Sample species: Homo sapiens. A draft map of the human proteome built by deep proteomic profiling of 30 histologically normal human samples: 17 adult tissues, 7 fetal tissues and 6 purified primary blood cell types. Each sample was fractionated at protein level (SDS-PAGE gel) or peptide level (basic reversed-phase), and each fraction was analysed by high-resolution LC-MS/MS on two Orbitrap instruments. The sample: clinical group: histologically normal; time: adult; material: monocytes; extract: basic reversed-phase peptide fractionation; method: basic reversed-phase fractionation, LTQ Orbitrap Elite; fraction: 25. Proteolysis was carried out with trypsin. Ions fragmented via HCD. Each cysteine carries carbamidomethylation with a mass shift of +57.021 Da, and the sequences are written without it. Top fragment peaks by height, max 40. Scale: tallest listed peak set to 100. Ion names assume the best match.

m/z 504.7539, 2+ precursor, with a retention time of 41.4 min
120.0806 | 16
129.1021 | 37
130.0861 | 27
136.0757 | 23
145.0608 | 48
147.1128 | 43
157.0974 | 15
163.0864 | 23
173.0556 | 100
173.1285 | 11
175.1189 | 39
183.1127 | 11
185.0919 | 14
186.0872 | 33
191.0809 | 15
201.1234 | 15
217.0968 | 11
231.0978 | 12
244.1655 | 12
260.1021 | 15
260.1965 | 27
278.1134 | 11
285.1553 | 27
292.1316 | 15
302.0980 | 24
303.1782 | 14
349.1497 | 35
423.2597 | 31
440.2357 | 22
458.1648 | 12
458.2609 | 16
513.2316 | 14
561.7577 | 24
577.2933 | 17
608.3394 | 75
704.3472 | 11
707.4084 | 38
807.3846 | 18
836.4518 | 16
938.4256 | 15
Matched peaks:
y1-H2O 129.1021
y1-NH3 130.0861
imm(Y) 136.0757
a1 145.0608
y1 147.1128
int. VG 157.0974
b1 173.0556
int. GQ 186.0872
y2 260.1965
int. VGQ 285.1553
int. QY 292.1316
b2 302.0980
int. GQY 349.1497
y3 423.2597
y5 608.3394
y6 707.4084
y7 836.4518
Assignment: (+43.01)-EEVGQYLK
Confidence: very high, 99%
Formula: C44H69N11O16
Precursor mass error: +0.9 ppm
Intensity explained: 62%
Bond coverage: 6 of 7
Residues the ladder does not order: G4-Q5